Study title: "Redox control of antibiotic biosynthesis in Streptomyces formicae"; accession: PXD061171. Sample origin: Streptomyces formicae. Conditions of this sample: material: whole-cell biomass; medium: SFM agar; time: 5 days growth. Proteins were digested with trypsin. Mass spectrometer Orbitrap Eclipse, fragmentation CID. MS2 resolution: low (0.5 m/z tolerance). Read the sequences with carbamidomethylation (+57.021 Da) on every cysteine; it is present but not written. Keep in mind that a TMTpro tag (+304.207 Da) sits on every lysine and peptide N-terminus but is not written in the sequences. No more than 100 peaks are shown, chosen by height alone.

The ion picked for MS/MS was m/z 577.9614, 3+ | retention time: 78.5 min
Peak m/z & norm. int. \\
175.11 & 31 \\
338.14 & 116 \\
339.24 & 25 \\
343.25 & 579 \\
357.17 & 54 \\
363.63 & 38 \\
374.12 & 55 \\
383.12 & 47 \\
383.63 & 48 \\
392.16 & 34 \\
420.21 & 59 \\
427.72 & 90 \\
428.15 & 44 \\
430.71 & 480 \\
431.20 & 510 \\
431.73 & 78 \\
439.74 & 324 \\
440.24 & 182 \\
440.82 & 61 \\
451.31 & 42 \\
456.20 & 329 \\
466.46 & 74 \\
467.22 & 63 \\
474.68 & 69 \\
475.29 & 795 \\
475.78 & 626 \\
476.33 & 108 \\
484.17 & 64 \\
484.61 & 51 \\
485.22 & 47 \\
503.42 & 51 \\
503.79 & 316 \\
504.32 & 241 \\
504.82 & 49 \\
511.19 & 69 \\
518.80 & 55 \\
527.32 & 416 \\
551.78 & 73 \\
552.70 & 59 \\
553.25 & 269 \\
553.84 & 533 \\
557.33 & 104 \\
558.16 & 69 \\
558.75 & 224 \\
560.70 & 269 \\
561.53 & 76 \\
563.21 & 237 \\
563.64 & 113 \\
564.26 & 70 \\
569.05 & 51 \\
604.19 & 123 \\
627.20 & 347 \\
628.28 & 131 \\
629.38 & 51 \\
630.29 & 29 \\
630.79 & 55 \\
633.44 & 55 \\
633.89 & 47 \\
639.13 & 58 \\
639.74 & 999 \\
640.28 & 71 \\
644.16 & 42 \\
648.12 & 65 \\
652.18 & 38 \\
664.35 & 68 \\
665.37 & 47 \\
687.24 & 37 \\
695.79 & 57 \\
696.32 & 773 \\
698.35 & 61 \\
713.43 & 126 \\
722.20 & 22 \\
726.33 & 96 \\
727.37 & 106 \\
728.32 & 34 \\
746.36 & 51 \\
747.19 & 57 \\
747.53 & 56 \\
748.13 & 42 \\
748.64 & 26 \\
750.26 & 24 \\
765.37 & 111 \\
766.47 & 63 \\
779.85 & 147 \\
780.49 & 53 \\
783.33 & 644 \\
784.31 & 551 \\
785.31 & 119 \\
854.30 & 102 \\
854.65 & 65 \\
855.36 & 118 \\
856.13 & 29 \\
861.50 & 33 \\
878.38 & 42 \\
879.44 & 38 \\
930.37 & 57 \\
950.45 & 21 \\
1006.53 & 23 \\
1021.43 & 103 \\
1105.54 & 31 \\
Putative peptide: DPFTIAGVCEYR (99%)
Formula: C71[13C]7H119N17[15N]2O23S | Monoisotopic mass: 1730.8622 Da | Intensity explained: 24% | Backbone bonds with an ion: 9 of 11 | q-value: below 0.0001 | Protein match: YCII-related domain-containing protein (KY5_7083c, A0A291QK68) | Taxon: Streptomyces formicae
Explained peaks: {"475.29": "b6++", "783.33": "y6", "627.20": "y4", "503.79": "b7++", "553.25": "b8++", "779.85": "b11++", "628.28": "y4 isotope", "338.14": "y2", "765.37": "b4", "854.30": "y7", "726.33": "y5", "427.72": "y7++", "664.35": "b3", "766.47": "b4 isotope", "420.21": "b1", "878.38": "b5", "1105.54": "b8", "175.11": "y1", "1006.53": "b7"}